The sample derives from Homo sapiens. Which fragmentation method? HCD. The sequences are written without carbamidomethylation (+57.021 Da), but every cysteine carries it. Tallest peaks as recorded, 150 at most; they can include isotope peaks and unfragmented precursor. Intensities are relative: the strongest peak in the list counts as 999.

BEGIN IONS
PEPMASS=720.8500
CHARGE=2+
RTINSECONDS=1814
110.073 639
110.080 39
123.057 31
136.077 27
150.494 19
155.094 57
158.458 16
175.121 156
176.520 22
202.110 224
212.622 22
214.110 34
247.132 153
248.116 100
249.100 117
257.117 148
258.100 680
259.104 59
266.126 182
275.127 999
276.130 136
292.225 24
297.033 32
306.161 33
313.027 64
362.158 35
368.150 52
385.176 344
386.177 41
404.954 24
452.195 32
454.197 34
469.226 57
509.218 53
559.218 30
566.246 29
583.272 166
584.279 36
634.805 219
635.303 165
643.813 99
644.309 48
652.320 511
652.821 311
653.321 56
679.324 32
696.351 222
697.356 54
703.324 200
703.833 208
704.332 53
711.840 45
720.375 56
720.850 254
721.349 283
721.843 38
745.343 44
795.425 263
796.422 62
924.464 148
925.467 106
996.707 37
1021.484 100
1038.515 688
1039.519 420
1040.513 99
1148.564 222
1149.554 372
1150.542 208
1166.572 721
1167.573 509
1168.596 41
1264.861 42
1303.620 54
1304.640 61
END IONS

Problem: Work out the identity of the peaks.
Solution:
mz,ion
110.073,immonium H
136.077,immonium Y
175.121,y1
247.132,a2
257.117,b2-H2O
266.126,internal HQ
275.127,b2
276.130,b2 isotope
306.161,y2
385.176,b3-H2O
386.177,b3-H2O isotope
452.195,y3-NH3
469.226,y3
509.218,internal HQNE
566.246,y4-NH3
583.272,y4
584.279,y4 isotope
652.320,y10++
652.821,y10++ isotope
653.321,y10++ 2nd isotope
679.324,y5-NH3
696.351,y5
697.356,y5 isotope
711.840,precursor-H2O++
720.850,precursor++
721.349,precursor++ isotope
745.343,b6
795.425,y6
796.422,y6 isotope
924.464,y7
925.467,y7 isotope
1021.484,y8-NH3
1038.515,y8
1039.519,y8 isotope
1148.564,y9-H2O
1149.554,y9-NH3
1166.572,y9
1167.573,y9 isotope
1303.620,y10

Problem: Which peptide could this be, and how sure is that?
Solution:
  HHQNEVINYMR (very high, 99%)

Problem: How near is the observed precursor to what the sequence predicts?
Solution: A theoretical m/z of 720.8437 puts the error at +8.8 ppm.

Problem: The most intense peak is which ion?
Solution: The peak at m/z 275.127 is assigned to b2, which represents the first 2 residues (HH), charge 1+.

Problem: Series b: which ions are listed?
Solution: b2 and b6.

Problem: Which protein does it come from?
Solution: Leucine zipper transcription factor-like protein 1 (LZTFL1, Q9NQ48), residues 9 to 19.